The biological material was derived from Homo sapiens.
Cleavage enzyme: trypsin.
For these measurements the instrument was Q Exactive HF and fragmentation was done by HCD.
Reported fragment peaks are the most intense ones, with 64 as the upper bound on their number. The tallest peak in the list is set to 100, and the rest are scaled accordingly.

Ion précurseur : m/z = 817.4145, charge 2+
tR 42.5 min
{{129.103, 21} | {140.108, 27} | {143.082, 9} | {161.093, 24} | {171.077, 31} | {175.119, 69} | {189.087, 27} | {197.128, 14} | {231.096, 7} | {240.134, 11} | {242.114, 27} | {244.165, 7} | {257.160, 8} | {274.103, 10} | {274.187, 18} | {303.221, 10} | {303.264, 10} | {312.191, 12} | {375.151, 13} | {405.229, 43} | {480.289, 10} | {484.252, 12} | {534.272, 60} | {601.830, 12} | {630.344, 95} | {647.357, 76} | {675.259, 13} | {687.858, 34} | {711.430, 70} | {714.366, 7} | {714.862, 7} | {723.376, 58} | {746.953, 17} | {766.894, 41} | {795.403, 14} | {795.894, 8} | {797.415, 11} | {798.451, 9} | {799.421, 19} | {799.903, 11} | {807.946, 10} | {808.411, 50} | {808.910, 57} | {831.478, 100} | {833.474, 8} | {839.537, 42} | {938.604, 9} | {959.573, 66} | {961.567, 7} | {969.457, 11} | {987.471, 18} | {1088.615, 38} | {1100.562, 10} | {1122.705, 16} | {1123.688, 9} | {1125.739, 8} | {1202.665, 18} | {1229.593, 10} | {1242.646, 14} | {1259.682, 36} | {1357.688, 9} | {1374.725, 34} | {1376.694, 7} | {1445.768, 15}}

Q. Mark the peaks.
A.
| m/z | ion |
|---|---|
| 175.12 | y1 |
| 274.19 | y2 |
| 405.23 | y3 |
| 534.27 | y4 |
| 647.36 | y5 |
| 831.48 | y6 |
| 959.57 | y7 |
| 480.29 | y7++ |
| 1088.62 | y8 |
| 1202.67 | y9 |
| 601.83 | y9++ |
| 1259.68 | y10 |
| 630.34 | y10++ |
| 687.86 | y11++ |
| 723.38 | y12++ |
| 766.89 | y13++ |
| 189.09 | b2 |
| 375.15 | b4 |
| 675.26 | b7 |
| 987.47 | b9 |
| 1100.56 | b10 |
| 1229.59 | b11 |
| 257.16 | y2-NH3 |
| 1242.65 | y10-NH3 |
| 1357.69 | y11-NH3 |
| 714.37 | y12-H2O++ |
| 714.86 | y12-NH3++ |
| 171.08 | b2-H2O |
| 242.11 | b3-H2O |
| 969.46 | b9-H2O |
| 161.09 | a2 |
| 808.41 | parent-H2O++ |
| 808.91 | parent-NH3++ |
| 274.10 | int SAD |

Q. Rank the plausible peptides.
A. TSADGNEKK(prop)IEMVR, 90%